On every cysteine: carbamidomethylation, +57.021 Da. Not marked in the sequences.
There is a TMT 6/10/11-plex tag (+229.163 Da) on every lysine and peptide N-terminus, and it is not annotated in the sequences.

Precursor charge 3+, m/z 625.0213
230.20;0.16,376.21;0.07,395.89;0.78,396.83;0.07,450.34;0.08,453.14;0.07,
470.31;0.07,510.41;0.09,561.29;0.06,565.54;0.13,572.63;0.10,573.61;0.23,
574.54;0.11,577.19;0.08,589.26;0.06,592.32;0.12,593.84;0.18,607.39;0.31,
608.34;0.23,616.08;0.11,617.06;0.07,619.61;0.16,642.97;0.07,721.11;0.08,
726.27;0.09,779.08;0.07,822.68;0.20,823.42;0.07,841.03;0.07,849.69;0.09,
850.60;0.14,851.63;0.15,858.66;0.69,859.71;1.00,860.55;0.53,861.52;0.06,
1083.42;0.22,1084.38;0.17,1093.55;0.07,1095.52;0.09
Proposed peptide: SSGQHQNDKGK (0.99)
Mods: only the fixed ones
Calculated mass: 1872.0422 Da
Explained intensity: 25%
Protein's organism: Homo sapiens
Precursor neutral mass: 1872.042 Da
Ions assigned:
y3²⁺	395.89
y5²⁺	510.41
a4	561.29
y6-H2O²⁺	565.54
b4	589.26
y7²⁺	642.97
b9²⁺	721.11
b5	726.27
y10²⁺	779.08
b8	1083.42
b8+i	1084.38

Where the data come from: The study's record names Homo sapiens and Bos taurus. Sample conditions: strain: HEK293T; material: cells. Proteins were proteolysed with trypsin. Instrument = Orbitrap Fusion Lumos; fragmentation = CID. Fragment m/z values are accurate only to about 0.5.